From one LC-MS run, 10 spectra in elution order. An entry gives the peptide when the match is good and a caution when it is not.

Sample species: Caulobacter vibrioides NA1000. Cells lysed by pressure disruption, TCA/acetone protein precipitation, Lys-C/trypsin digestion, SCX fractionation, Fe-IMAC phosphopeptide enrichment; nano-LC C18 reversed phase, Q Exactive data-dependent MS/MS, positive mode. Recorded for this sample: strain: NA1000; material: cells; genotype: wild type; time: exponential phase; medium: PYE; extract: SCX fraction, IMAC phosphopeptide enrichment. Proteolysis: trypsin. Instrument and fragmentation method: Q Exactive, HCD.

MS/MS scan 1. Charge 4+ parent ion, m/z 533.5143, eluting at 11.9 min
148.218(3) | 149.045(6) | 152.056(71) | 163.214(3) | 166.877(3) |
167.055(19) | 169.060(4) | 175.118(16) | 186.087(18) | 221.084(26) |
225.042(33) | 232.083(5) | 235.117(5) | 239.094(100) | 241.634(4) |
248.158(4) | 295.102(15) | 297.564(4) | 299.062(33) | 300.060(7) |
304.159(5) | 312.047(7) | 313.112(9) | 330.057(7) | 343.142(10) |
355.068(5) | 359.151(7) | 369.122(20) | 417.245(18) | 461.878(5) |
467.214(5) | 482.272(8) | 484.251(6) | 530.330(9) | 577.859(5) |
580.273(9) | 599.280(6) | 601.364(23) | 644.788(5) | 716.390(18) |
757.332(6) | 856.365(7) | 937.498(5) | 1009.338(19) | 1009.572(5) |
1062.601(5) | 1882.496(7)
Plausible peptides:
- QARQDHHSAQQQDAIIER (prob. 0.90)
Mods: none | Elemental formula: C86H139N33O31 | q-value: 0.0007 | Source protein: HATPase superfamily protein (CCNA_01083, A0A0H3C7A1) | Protein positions: 552-569 | Residues whose order the peaks leave open: Q1-D5, H6-Q10
Identified fragments:
148.218(3) [none] | 149.045(6) [none] | 152.056(71) [none] | 163.214(3) [none] | 166.877(3) [none] |
167.055(19) [none] | 169.060(4) [none] | 175.118(16) [y1] | 186.087(18) [none] | 221.084(26) [none] |
225.042(33) [none] | 232.083(5) [none] | 235.117(5) [none] | 239.094(100) [none] | 241.634(4) [none] |
248.158(4) [none] | 295.102(15) [none] | 297.564(4) [none] | 299.062(33) [none] | 300.060(7) [none] |
304.159(5) [y2] | 312.047(7) [none] | 313.112(9) [none] | 330.057(7) [none] | 343.142(10) [none] |
355.068(5) [none] | 359.151(7) [none] | 369.122(20) [none] | 417.245(18) [y3] | 461.878(5) [none] |
467.214(5) [none] | 482.272(8) [none] | 484.251(6) [none] | 530.330(9) [y4] | 577.859(5) [none] |
580.273(9) [b10²⁺] | 599.280(6) [b5] | 601.364(23) [y5] | 644.788(5) [none] | 716.390(18) [y6] |
757.332(6) [b13-NH3²⁺] | 856.365(7) [b7-NH3] | 937.498(5) [none] | 1009.338(19) [none] | 1009.572(5) [none] |
1062.601(5) [none] | 1882.496(7) [none]

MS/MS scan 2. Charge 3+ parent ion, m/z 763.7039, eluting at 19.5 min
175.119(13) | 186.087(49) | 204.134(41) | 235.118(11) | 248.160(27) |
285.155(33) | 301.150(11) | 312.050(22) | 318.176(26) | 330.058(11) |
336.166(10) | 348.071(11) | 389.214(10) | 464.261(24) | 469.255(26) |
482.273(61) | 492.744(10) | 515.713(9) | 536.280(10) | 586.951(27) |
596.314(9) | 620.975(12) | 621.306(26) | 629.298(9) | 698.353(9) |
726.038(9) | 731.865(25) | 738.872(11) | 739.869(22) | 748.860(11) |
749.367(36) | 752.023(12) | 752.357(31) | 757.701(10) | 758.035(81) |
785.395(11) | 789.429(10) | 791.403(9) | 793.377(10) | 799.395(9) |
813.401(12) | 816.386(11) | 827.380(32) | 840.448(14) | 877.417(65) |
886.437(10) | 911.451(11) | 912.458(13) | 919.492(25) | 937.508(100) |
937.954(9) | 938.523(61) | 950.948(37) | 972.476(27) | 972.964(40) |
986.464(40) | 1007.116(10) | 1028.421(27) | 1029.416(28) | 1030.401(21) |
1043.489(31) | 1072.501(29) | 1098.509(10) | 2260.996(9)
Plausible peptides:
- NRGWTPDRVPTSEAGEFANGK (prob. 0.90)
Mods: none | Elemental formula: C98H149N31O33 | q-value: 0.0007 | Source protein: DNA 3'-5' helicase (uvrD, A0A0H3C7U0) | Protein positions: 185-205 | Residues whose order the peaks leave open: N1-D7, R8-E13, A14-E16, G20-K21
Identified fragments:
175.119(13) [none] | 186.087(49) [none] | 204.134(41) [y2] | 235.118(11) [none] | 248.160(27) [none] |
285.155(33) [none] | 301.150(11) [y3-NH3] | 312.050(22) [none] | 318.176(26) [y3] | 330.058(11) [none] |
336.166(10) [none] | 348.071(11) [none] | 389.214(10) [y4] | 464.261(24) [none] | 469.255(26) [none] |
482.273(61) [none] | 492.744(10) [none] | 515.713(9) [none] | 536.280(10) [y5] | 586.951(27) [none] |
596.314(9) [none] | 620.975(12) [none] | 621.306(26) [none] | 629.298(9) [none] | 698.353(9) [none] |
726.038(9) [none] | 731.865(25) [y14²⁺] | 738.872(11) [none] | 739.869(22) [none] | 748.860(11) [b13²⁺] |
749.367(36) [none] | 752.023(12) [none] | 752.357(31) [none] | 757.701(10) [prec-H2O³⁺] | 758.035(81) [prec-NH3³⁺] |
785.395(11) [none] | 789.429(10) [none] | 791.403(9) [none] | 793.377(10) [y8] | 799.395(9) [none] |
813.401(12) [none] | 816.386(11) [none] | 827.380(32) [b7] | 840.448(14) [none] | 877.417(65) [b16²⁺] |
886.437(10) [none] | 911.451(11) [none] | 912.458(13) [none] | 919.492(25) [none] | 937.508(100) [none] |
937.954(9) [none] | 938.523(61) [none] | 950.948(37) [b17²⁺] | 972.476(27) [y18-H2O²⁺] | 972.964(40) [y18-NH3²⁺] |
986.464(40) [b18²⁺] | 1007.116(10) [none] | 1028.421(27) [none] | 1029.416(28) [none] | 1030.401(21) [none] |
1043.489(31) [b19²⁺] | 1072.501(29) [none] | 1098.509(10) [none] | 2260.996(9) [none]

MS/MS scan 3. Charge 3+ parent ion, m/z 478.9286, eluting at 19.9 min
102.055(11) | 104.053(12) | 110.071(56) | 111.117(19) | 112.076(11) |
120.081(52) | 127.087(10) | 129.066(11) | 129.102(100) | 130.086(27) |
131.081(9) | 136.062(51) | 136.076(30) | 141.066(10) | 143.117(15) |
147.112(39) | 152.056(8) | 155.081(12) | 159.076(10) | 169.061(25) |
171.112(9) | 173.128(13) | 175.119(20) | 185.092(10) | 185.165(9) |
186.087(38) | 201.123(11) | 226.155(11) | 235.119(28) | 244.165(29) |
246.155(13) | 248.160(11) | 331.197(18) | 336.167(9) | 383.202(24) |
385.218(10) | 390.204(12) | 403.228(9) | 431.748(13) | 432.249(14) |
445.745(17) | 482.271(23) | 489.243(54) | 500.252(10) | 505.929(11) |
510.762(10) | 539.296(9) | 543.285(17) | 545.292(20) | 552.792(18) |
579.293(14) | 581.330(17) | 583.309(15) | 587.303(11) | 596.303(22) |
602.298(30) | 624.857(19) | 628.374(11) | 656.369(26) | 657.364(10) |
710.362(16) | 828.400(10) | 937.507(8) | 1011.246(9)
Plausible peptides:
- GVAVHVVTEAAPER (prob. 0.50)
Identified fragments:
102.055(11) [imm E] | 104.053(12) [none] | 110.071(56) [imm H] | 111.117(19) [none] | 112.076(11) [none] |
120.081(52) [none] | 127.087(10) [none] | 129.066(11) [none] | 129.102(100) [a2] | 130.086(27) [none] |
131.081(9) [none] | 136.062(51) [none] | 136.076(30) [none] | 141.066(10) [none] | 143.117(15) [none] |
147.112(39) [none] | 152.056(8) [none] | 155.081(12) [none] | 159.076(10) [none] | 169.061(25) [none] |
171.112(9) [none] | 173.128(13) [none] | 175.119(20) [y1] | 185.092(10) [none] | 185.165(9) [none] |
186.087(38) [none] | 201.123(11) [none] | 226.155(11) [none] | 235.119(28) [none] | 244.165(29) [none] |
246.155(13) [none] | 248.160(11) [none] | 331.197(18) [none] | 336.167(9) [none] | 383.202(24) [y3-H2O] |
385.218(10) [none] | 390.204(12) [none] | 403.228(9) [none] | 431.748(13) [none] | 432.249(14) [none] |
445.745(17) [none] | 482.271(23) [b10²⁺] | 489.243(54) [none] | 500.252(10) [none] | 505.929(11) [none] |
510.762(10) [none] | 539.296(9) [none] | 543.285(17) [y5] | 545.292(20) [none] | 552.792(18) [none] |
579.293(14) [none] | 581.330(17) [none] | 583.309(15) [none] | 587.303(11) [none] | 596.303(22) [none] |
602.298(30) [none] | 624.857(19) [none] | 628.374(11) [none] | 656.369(26) [none] | 657.364(10) [none] |
710.362(16) [none] | 828.400(10) [none] | 937.507(8) [none] | 1011.246(9) [none]

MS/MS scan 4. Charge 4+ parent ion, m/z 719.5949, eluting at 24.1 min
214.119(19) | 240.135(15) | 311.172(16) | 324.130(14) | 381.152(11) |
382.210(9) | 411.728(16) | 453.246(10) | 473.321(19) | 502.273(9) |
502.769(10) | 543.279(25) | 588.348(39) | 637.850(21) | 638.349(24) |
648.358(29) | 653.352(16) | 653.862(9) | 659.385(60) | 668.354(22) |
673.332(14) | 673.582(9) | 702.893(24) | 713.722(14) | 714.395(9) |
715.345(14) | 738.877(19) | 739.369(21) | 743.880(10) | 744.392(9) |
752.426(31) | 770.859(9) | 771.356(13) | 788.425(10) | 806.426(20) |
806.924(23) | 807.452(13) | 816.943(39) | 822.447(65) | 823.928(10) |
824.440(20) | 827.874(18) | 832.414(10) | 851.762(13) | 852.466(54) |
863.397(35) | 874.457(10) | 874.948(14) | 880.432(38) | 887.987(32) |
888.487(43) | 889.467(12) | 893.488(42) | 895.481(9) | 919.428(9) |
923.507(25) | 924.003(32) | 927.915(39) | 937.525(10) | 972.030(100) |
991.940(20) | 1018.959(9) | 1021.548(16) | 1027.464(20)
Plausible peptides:
- ADHGPSANGMAFRVENAEQAYADAVKR (prob. 0.90)
Mods: none | Elemental formula: C121H187N39O41S | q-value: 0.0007 | Source protein: 4-hydroxyphenylpyruvate dioxygenase (CCNA_02616, A0A0H3CB33) | Protein positions: 73-99 | Residues whose order the peaks leave open: A1-H3, P5-E15, A24-R27
Identified fragments:
214.119(19) [none] | 240.135(15) [none] | 311.172(16) [none] | 324.130(14) [b3] | 381.152(11) [b4] |
382.210(9) [none] | 411.728(16) [y7²⁺] | 453.246(10) [none] | 473.321(19) [y4] | 502.273(9) [y9-H2O²⁺] |
502.769(10) [y9-NH3²⁺] | 543.279(25) [none] | 588.348(39) [y5] | 637.850(21) [none] | 638.349(24) [none] |
648.358(29) [none] | 653.352(16) [none] | 653.862(9) [none] | 659.385(60) [y6] | 668.354(22) [none] |
673.332(14) [none] | 673.582(9) [none] | 702.893(24) [none] | 713.722(14) [none] | 714.395(9) [none] |
715.345(14) [prec-NH3⁴⁺] | 738.877(19) [none] | 739.369(21) [none] | 743.880(10) [none] | 744.392(9) [none] |
752.426(31) [none] | 770.859(9) [b15²⁺] | 771.356(13) [b15²⁺ isotope] | 788.425(10) [none] | 806.426(20) [none] |
806.924(23) [none] | 807.452(13) [none] | 816.943(39) [none] | 822.447(65) [y7] | 823.928(10) [none] |
824.440(20) [none] | 827.874(18) [b16²⁺] | 832.414(10) [y23³⁺] | 851.762(13) [none] | 852.466(54) [none] |
863.397(35) [b17²⁺] | 874.457(10) [none] | 874.948(14) [none] | 880.432(38) [none] | 887.987(32) [none] |
888.487(43) [none] | 889.467(12) [none] | 893.488(42) [y8] | 895.481(9) [none] | 919.428(9) [none] |
923.507(25) [none] | 924.003(32) [none] | 927.915(39) [b18²⁺] | 937.525(10) [none] | 972.030(100) [none] |
991.940(20) [b19²⁺] | 1018.959(9) [b20-NH3²⁺] | 1021.548(16) [y9] | 1027.464(20) [b20²⁺]

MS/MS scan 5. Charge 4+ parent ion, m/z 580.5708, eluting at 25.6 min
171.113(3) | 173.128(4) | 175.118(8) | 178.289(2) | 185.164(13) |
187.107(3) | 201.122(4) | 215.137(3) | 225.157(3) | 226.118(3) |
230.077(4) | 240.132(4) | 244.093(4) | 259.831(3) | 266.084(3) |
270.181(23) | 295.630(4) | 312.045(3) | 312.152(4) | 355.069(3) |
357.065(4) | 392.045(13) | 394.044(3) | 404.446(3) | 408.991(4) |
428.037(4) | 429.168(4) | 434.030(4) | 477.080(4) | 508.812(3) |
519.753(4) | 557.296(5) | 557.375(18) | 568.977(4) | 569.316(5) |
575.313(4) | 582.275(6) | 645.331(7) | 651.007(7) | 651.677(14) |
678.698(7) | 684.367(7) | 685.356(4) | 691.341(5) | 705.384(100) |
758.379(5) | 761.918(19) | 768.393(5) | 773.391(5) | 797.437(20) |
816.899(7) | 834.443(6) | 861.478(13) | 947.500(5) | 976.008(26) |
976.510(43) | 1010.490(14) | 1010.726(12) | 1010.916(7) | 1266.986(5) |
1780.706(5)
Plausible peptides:
- VGLVGGDQALPFRHEADALVVR (prob. 0.90)
Mods: none | Elemental formula: C103H167N31O30 | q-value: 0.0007 | Source protein: alpha-L-fucosidase (CCNA_00837, A0A0H3C6F1) | Protein positions: 497-518 | Residues whose order the peaks leave open: V1-L3, G6-D7, A9-L10, P11-D17, A18-V21
Identified fragments:
171.113(3) [internal-GL] | 173.128(4) [none] | 175.118(8) [y1] | 178.289(2) [none] | 185.164(13) [none] |
187.107(3) [none] | 201.122(4) [none] | 215.137(3) [none] | 225.157(3) [none] | 226.118(3) [none] |
230.077(4) [internal-GGD] | 240.132(4) [none] | 244.093(4) [internal-DQ] | 259.831(3) [none] | 266.084(3) [none] |
270.181(23) [b3] | 295.630(4) [none] | 312.045(3) [none] | 312.152(4) [none] | 355.069(3) [none] |
357.065(4) [none] | 392.045(13) [none] | 394.044(3) [none] | 404.446(3) [none] | 408.991(4) [none] |
428.037(4) [none] | 429.168(4) [none] | 434.030(4) [none] | 477.080(4) [none] | 508.812(3) [none] |
519.753(4) [none] | 557.296(5) [none] | 557.375(18) [y5] | 568.977(4) [none] | 569.316(5) [none] |
575.313(4) [none] | 582.275(6) [none] | 645.331(7) [none] | 651.007(7) [y18³⁺] | 651.677(14) [none] |
678.698(7) [none] | 684.367(7) [none] | 685.356(4) [none] | 691.341(5) [none] | 705.384(100) [y12²⁺] |
758.379(5) [none] | 761.918(19) [none] | 768.393(5) [none] | 773.391(5) [none] | 797.437(20) [y14²⁺] |
816.899(7) [none] | 834.443(6) [none] | 861.478(13) [y15²⁺] | 947.500(5) [y17²⁺] | 976.008(26) [y18²⁺] |
976.510(43) [y18²⁺ isotope] | 1010.490(14) [none] | 1010.726(12) [none] | 1010.916(7) [none] | 1266.986(5) [none] |
1780.706(5) [none]

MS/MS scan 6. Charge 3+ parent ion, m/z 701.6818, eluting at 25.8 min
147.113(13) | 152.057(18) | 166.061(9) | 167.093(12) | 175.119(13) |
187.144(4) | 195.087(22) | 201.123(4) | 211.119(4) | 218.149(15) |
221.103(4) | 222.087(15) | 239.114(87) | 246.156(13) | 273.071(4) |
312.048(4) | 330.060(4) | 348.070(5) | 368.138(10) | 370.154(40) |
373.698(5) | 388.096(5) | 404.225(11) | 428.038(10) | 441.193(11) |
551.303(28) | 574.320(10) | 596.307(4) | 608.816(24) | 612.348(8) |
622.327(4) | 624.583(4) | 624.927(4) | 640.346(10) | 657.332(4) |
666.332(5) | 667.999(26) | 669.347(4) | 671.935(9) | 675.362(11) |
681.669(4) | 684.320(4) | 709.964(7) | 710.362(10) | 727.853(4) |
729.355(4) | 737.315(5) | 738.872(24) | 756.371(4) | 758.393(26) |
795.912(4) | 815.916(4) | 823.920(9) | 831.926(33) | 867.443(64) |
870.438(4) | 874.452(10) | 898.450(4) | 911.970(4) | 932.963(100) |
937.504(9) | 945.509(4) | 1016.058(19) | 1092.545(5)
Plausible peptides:
- THMAFLADDLLEGREAGTR (prob. 0.99)
Mods: none | Elemental formula: C89H143N27O30S | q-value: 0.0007 | Source protein: Aminopeptidase (CCNA_02933, A0A0H3CBT6) | Protein positions: 58-76 | Residues whose order the peaks leave open: L6-A7, L10-E12, G13-E15, A16-T18
Identified fragments:
147.113(13) [none] | 152.057(18) [none] | 166.061(9) [none] | 167.093(12) [none] | 175.119(13) [y1] |
187.144(4) [none] | 195.087(22) [none] | 201.123(4) [none] | 211.119(4) [a2] | 218.149(15) [none] |
221.103(4) [none] | 222.087(15) [none] | 239.114(87) [b2] | 246.156(13) [none] | 273.071(4) [none] |
312.048(4) [none] | 330.060(4) [none] | 348.070(5) [none] | 368.138(10) [none] | 370.154(40) [b3] |
373.698(5) [y7²⁺] | 388.096(5) [none] | 404.225(11) [y4] | 428.038(10) [none] | 441.193(11) [b4] |
551.303(28) [y10²⁺] | 574.320(10) [none] | 596.307(4) [none] | 608.816(24) [y11²⁺] | 612.348(8) [none] |
622.327(4) [none] | 624.583(4) [none] | 624.927(4) [none] | 640.346(10) [none] | 657.332(4) [y12-H2O²⁺] |
666.332(5) [y12²⁺] | 667.999(26) [y18³⁺] | 669.347(4) [none] | 671.935(9) [none] | 675.362(11) [none] |
681.669(4) [none] | 684.320(4) [none] | 709.964(7) [none] | 710.362(10) [none] | 727.853(4) [none] |
729.355(4) [none] | 737.315(5) [none] | 738.872(24) [none] | 756.371(4) [none] | 758.393(26) [y14²⁺] |
795.912(4) [none] | 815.916(4) [none] | 823.920(9) [none] | 831.926(33) [y15²⁺] | 867.443(64) [y16²⁺] |
870.438(4) [none] | 874.452(10) [none] | 898.450(4) [none] | 911.970(4) [none] | 932.963(100) [y17²⁺] |
937.504(9) [none] | 945.509(4) [none] | 1016.058(19) [none] | 1092.545(5) [none]

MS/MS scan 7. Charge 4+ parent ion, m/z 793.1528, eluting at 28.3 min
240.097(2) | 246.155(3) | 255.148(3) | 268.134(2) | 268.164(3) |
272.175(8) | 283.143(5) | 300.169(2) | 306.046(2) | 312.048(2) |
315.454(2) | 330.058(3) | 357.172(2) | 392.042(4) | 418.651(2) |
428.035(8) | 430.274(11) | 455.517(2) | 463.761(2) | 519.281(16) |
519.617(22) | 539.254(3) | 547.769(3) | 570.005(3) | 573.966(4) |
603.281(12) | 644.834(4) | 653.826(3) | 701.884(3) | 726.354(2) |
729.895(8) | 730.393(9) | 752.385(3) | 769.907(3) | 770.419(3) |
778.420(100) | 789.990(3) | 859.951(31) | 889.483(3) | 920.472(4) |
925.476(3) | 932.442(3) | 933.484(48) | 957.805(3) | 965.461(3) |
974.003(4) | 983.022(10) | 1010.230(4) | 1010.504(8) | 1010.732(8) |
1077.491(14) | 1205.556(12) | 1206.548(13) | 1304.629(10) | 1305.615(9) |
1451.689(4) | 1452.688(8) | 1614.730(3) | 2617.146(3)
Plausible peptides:
- WLEDHPAVEQVFYPGLQSFPQRDLAAR (prob. 0.90)
Mods: none | Elemental formula: C146H213N39O41 | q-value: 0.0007 | Source protein: L-methionine gamma-lyase (CCNA_03271, A0A0H3CCV9) | Protein positions: 277-303 | Residues whose order the peaks leave open: W1-L2, E3-E9, G15-L16, Q17-F19, P20-D23, L24-A25, A26-R27
Identified fragments:
240.097(2) [none] | 246.155(3) [y2] | 255.148(3) [none] | 268.134(2) [none] | 268.164(3) [internal-PAV] |
272.175(8) [a2] | 283.143(5) [none] | 300.169(2) [b2] | 306.046(2) [none] | 312.048(2) [none] |
315.454(2) [none] | 330.058(3) [none] | 357.172(2) [none] | 392.042(4) [none] | 418.651(2) [none] |
428.035(8) [none] | 430.274(11) [y4] | 455.517(2) [none] | 463.761(2) [y8²⁺] | 519.281(16) [y14³⁺] |
519.617(22) [y14³⁺ isotope] | 539.254(3) [b9²⁺] | 547.769(3) [none] | 570.005(3) [none] | 573.966(4) [none] |
603.281(12) [b10²⁺] | 644.834(4) [y11²⁺] | 653.826(3) [none] | 701.884(3) [none] | 726.354(2) [b12²⁺] |
729.895(8) [y13²⁺] | 730.393(9) [y13²⁺ isotope] | 752.385(3) [none] | 769.907(3) [y14-NH3²⁺] | 770.419(3) [none] |
778.420(100) [y14²⁺] | 789.990(3) [none] | 859.951(31) [y15²⁺] | 889.483(3) [none] | 920.472(4) [none] |
925.476(3) [none] | 932.442(3) [b16-H2O²⁺] | 933.484(48) [y16²⁺] | 957.805(3) [none] | 965.461(3) [none] |
974.003(4) [y17-H2O²⁺] | 983.022(10) [y17²⁺] | 1010.230(4) [none] | 1010.504(8) [none] | 1010.732(8) [none] |
1077.491(14) [b9] | 1205.556(12) [b10] | 1206.548(13) [none] | 1304.629(10) [b11] | 1305.615(9) [none] |
1451.689(4) [b12] | 1452.688(8) [none] | 1614.730(3) [b13] | 2617.146(3) [none]

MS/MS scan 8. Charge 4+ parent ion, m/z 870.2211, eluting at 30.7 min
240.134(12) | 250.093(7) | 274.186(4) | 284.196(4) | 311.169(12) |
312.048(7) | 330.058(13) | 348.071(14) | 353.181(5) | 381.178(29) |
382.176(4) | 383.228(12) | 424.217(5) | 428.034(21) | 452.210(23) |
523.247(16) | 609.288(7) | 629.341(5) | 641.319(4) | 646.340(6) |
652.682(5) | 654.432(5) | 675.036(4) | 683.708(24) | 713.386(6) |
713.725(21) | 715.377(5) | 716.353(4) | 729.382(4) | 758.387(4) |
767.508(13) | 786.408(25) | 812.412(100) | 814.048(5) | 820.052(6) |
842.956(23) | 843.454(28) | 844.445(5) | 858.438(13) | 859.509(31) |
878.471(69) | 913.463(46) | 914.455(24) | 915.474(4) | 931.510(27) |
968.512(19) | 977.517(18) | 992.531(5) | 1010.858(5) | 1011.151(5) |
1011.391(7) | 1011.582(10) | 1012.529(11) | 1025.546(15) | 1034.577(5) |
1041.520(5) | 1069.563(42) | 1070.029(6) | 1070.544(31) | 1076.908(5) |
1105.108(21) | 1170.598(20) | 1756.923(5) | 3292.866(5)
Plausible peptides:
- GAAPHERVLPLDTVDIAPTIAAVTGVTPPADIDGK (prob. 0.90)
Mods: none | Elemental formula: C154H253N41O50 | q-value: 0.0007 | Source protein: Alkaline phosphatase (CCNA_02545, A0A0H3CCE1) | Protein positions: 513-547 | Residues whose order the peaks leave open: G1-L9, P10-D15, P18-T19, I20-A21, P28-K35
Identified fragments:
240.134(12) [internal-AAP] | 250.093(7) [none] | 274.186(4) [none] | 284.196(4) [none] | 311.169(12) [b9³⁺] |
312.048(7) [none] | 330.058(13) [none] | 348.071(14) [none] | 353.181(5) [none] | 381.178(29) [internal-PPAD] |
382.176(4) [none] | 383.228(12) [internal-IAPT] | 424.217(5) [none] | 428.034(21) [none] | 452.210(23) [none] |
523.247(16) [none] | 609.288(7) [internal-PPADID] | 629.341(5) [none] | 641.319(4) [none] | 646.340(6) [none] |
652.682(5) [none] | 654.432(5) [none] | 675.036(4) [none] | 683.708(24) [none] | 713.386(6) [b21³⁺] |
713.725(21) [none] | 715.377(5) [none] | 716.353(4) [none] | 729.382(4) [none] | 758.387(4) [none] |
767.508(13) [none] | 786.408(25) [b15²⁺] | 812.412(100) [y8] | 814.048(5) [none] | 820.052(6) [none] |
842.956(23) [b16²⁺] | 843.454(28) [b16²⁺ isotope] | 844.445(5) [none] | 858.438(13) [none] | 859.509(31) [none] |
878.471(69) [b17²⁺] | 913.463(46) [y9] | 914.455(24) [none] | 915.474(4) [none] | 931.510(27) [b9] |
968.512(19) [b19-H2O²⁺] | 977.517(18) [b19²⁺] | 992.531(5) [none] | 1010.858(5) [none] | 1011.151(5) [none] |
1011.391(7) [none] | 1011.582(10) [none] | 1012.529(11) [y10] | 1025.546(15) [b20-NH3²⁺] | 1034.577(5) [none] |
1041.520(5) [none] | 1069.563(42) [y11] | 1070.029(6) [none] | 1070.544(31) [none] | 1076.908(5) [none] |
1105.108(21) [b22²⁺] | 1170.598(20) [y12] | 1756.923(5) [none] | 3292.866(5) [none]

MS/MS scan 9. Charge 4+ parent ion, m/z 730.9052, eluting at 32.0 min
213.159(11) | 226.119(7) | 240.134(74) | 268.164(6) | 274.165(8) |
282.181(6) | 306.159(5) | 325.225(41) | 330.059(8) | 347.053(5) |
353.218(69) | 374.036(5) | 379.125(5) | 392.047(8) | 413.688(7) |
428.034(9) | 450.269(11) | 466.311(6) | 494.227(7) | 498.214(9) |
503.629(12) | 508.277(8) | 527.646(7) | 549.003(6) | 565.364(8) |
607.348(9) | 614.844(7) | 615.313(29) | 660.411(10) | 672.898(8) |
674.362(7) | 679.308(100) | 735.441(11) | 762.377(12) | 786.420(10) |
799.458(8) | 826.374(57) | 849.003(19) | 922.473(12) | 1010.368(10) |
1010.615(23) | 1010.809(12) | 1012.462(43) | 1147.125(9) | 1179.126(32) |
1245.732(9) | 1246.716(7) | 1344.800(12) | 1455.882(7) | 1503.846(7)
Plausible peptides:
- IVPAALPPLAEVKPQLTAVWFGQEM[Oxidation]AK (prob. 0.60)
Identified fragments:
213.159(11) [b2] | 226.119(7) [none] | 240.134(74) [internal-PAA] | 268.164(6) [internal-VPA] | 274.165(8) [none] |
282.181(6) [internal-ALP] | 306.159(5) [none] | 325.225(41) [internal-VKP] | 330.059(8) [none] | 347.053(5) [none] |
353.218(69) [internal-PAAL] | 374.036(5) [none] | 379.125(5) [none] | 392.047(8) [none] | 413.688(7) [y7²⁺] |
428.034(9) [none] | 450.269(11) [internal-PAALP] | 466.311(6) [none] | 494.227(7) [y4] | 498.214(9) [y8-NH3²⁺] |
503.629(12) [none] | 508.277(8) [internal-PPLAE] | 527.646(7) [none] | 549.003(6) [none] | 565.364(8) [b6] |
607.348(9) [internal-PPLAEV] | 614.844(7) [none] | 615.313(29) [y6-CH4SO] | 660.411(10) [none] | 672.898(8) [none] |
674.362(7) [none] | 679.308(100) [y6] | 735.441(11) [none] | 762.377(12) [y7-CH4SO] | 786.420(10) [none] |
799.458(8) [none] | 826.374(57) [y7] | 849.003(19) [none] | 922.473(12) [none] | 1010.368(10) [none] |
1010.615(23) [none] | 1010.809(12) [none] | 1012.462(43) [y8] | 1147.125(9) [none] | 1179.126(32) [none] |
1245.732(9) [none] | 1246.716(7) [none] | 1344.800(12) [none] | 1455.882(7) [none] | 1503.846(7) [none]

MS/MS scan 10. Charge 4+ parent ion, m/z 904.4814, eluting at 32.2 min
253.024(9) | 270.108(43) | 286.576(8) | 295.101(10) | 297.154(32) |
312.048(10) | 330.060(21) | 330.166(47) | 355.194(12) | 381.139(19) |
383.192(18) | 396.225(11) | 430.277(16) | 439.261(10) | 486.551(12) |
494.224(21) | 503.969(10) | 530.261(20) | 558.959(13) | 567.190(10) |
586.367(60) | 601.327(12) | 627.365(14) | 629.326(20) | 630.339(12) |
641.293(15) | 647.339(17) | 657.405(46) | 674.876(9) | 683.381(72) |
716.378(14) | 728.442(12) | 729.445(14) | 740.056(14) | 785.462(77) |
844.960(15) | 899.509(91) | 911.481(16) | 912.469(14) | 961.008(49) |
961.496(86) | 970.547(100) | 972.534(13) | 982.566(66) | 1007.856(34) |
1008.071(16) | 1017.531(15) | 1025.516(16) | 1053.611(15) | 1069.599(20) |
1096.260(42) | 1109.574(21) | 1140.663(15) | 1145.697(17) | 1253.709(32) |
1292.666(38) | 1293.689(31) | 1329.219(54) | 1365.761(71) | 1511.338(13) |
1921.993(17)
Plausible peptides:
- TVEPGDLFVPLVGVRDGHDFVPQAVANGAAGVLAAR (prob. 0.90)
Mods: none | Elemental formula: C162H256N46O48 | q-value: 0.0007 | Source protein: UDP-N-acetylmuramoyl-tripeptide--D-alanyl-D-alanine ligase (murF, A0A0H3C9K8) | Protein positions: 34-69 | Residues whose order the peaks leave open: T1-E3, P4-V9, P10-D16, G17-H18, D19-V21, P22-V25, G31-V32, L33-R36
Identified fragments:
253.024(9) [none] | 270.108(43) [internal-PGD] | 286.576(8) [none] | 295.101(10) [none] | 297.154(32) [internal-PQA] |
312.048(10) [none] | 330.060(21) [none] | 330.166(47) [b3] | 355.194(12) [none] | 381.139(19) [none] |
383.192(18) [internal-VEPG] | 396.225(11) [internal-VPQA] | 430.277(16) [y4] | 439.261(10) [none] | 486.551(12) [none] |
494.224(21) [none] | 503.969(10) [none] | 530.261(20) [internal-PGDLF] | 558.959(13) [none] | 567.190(10) [none] |
586.367(60) [y6] | 601.327(12) [none] | 627.365(14) [none] | 629.326(20) [internal-PGDLFV] | 630.339(12) [b18³⁺] |
641.293(15) [none] | 647.339(17) [none] | 657.405(46) [y7] | 674.876(9) [y15-NH3²⁺] | 683.381(72) [y15²⁺] |
716.378(14) [none] | 728.442(12) [y8] | 729.445(14) [none] | 740.056(14) [none] | 785.462(77) [y9] |
844.960(15) [none] | 899.509(91) [y10] | 911.481(16) [none] | 912.469(14) [none] | 961.008(49) [y20²⁺] |
961.496(86) [none] | 970.547(100) [y11] | 972.534(13) [none] | 982.566(66) [none] | 1007.856(34) [none] |
1008.071(16) [none] | 1017.531(15) [none] | 1025.516(16) [none] | 1053.611(15) [none] | 1069.599(20) [none] |
1096.260(42) [none] | 1109.574(21) [none] | 1140.663(15) [none] | 1145.697(17) [none] | 1253.709(32) [none] |
1292.666(38) [none] | 1293.689(31) [none] | 1329.219(54) [y27²⁺] | 1365.761(71) [y15] | 1511.338(13) [none] |
1921.993(17) [none]